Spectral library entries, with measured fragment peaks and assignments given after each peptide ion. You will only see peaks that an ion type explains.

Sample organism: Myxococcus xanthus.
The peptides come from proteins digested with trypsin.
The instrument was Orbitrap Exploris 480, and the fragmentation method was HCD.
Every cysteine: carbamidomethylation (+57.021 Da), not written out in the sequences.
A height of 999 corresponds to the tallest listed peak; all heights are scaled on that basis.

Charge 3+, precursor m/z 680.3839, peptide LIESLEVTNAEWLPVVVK
271.188 : 104 "y5^2"
296.197 : 233 "int(PVV)"
312.154 : 134 "int(IES-H2O)"
330.166 : 97 "int(IES)"
342.203 : 70 "int(LEV)"
345.253 : 134 "y3"
356.219 : 103 "b3"
395.267 : 111 "int(PVVV)"
409.281 : 70 "int(LPVV)"
425.244 : 82 "b4-H2O"
443.251 : 84 "b4"
538.322 : 79 "b5-H2O"
541.371 : 999 "y5"
654.455 : 410 "y6"
685.376 : 172 "b6"
784.445 : 204 "b7"
840.534 : 658 "y7"
969.578 : 317 "y8"
1040.615 : 113 "y9"
1070.576 : 74 "b10"
1154.653 : 108 "y10"
1199.622 : 89 "b11"
1255.709 : 98 "y11"
ID confidence: very high, 99%